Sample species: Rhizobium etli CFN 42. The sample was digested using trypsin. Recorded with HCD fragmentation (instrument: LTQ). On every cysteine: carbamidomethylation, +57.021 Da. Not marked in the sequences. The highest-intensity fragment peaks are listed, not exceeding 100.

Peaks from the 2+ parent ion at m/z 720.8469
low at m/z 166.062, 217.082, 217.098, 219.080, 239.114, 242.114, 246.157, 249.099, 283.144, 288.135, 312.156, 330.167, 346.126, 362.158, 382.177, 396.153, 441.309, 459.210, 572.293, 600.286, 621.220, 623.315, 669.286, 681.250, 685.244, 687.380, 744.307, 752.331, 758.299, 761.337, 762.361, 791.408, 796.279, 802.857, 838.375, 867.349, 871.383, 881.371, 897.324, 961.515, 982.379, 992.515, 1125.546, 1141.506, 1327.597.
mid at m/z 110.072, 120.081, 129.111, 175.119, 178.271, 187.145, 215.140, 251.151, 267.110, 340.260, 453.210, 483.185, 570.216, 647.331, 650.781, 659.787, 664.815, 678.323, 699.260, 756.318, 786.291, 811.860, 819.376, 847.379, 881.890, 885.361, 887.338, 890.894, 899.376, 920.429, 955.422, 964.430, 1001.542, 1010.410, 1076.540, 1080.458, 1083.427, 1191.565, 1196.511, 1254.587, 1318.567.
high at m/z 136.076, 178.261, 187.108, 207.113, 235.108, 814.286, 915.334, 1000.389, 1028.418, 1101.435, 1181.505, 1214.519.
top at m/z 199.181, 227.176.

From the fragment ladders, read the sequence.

The precursor at m/z 720.8469 with charge 2+ has a neutral mass of 1439.679 Da.

y series | from C-terminus | start H2O + H+ (19.018):
y2 187.108: +168.090 = maybe A + P; order not shown
y4 453.210: +266.102 = maybe E + H; order not shown
y6 669.286: +216.076 = maybe D + T, or E + S; order not shown
y7 756.318: +87.032 = S
y8 885.361: +129.043 = E
y9 1000.389: +115.028 = D
y10 1101.435: +101.046 = T
y11 1214.519: +113.084 = L/I
y12 1327.597: +113.078 = L/I
Spacing between the final y ion and MH+: 113.09 = L/I

b ladder as read from the N-terminus, with a proton (1.007) as the base:
b2 227.176: +226.169 = maybe L/I + L/I
b3 340.260: +113.084 = L/I
b4 441.309: +101.049 = T
b? 1125.546: +684.237 = a stretch that the mass alone does not identify
b? 1254.587: +129.041 = E
From the final b ion to the whole peptide (MH+ minus water): 168.09 = maybe A + P; order not shown

b 1125.546 plus y 453.210 differs from the neutral mass plus two protons by 137.06 = H

Sequence with mass gaps: LLLTDES<216.076>HE<168.090>. Read L as L or I.

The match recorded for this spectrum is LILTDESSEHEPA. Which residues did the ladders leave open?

SE accounts for the 216.076 gap (calc. 216.075).
PA accounts for the 168.090 gap (calc. 168.090).
Peptide mass: 1439.678 Da (calculated).

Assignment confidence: very high, 99%
Identified fragments: {"110.07": "imm(H)", "187.11": "y2", "199.18": "a2", "227.18": "b2", "312.16": "internal-LTD-H2O", "330.17": "internal-LTD", "340.26": "b3", "346.13": "internal-TDE", "396.15": "internal-EHE", "441.31": "b4", "453.21": "y4", "459.21": "internal-LTDE", "483.19": "internal-SEHE", "669.29": "y6", "756.32": "y7", "867.35": "y8-H2O", "885.36": "y8", "982.38": "y9-H2O", "1000.39": "y9", "1083.43": "y10-H2O", "1101.44": "y10", "1125.55": "b10", "1196.51": "y11-H2O", "1214.52": "y11", "1254.59": "b11", "1327.60": "y12"}